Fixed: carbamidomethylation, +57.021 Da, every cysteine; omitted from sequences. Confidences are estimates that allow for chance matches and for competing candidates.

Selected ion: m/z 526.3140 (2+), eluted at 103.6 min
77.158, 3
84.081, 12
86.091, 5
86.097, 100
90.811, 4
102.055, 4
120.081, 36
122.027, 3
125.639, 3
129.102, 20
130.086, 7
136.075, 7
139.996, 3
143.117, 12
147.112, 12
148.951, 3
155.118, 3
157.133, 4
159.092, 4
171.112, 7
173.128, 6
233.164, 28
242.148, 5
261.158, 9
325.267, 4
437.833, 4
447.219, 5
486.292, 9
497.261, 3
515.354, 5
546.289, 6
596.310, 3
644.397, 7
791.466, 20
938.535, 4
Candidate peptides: {"IFFEVAVVK": 0.99}
Elemental formula: C53H82N10O12 | Calculated mass: 1050.6114 Da | Error: +2.0 ppm | Matched intensity: 76% | Bonds covered: 5 of 8 | Protein's organism: Bacillus atrophaeus | Observed mass: 1050.613 Da | Order not fixed by the main ion series: V5-V8
Annotated peaks:
84.081 immonium K-NH3
86.097 immonium L/I
102.055 immonium E
120.081 immonium F
129.102 y1-H2O
130.086 y1-NH3
143.117 int VA-CO
147.112 y1
171.112 int VA
233.164 a2
261.158 b2
515.354 y5
644.397 y6
791.466 y7
938.535 y8

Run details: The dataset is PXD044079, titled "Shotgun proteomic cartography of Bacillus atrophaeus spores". Source organism: Bacillus atrophaeus ATCC 9372. Sample conditions: strain: ATCC 9372; material: spores; extract: SDS-PAGE single band, trypsin digest. The proteins underwent trypsin digestion. Instrument = Q Exactive HF.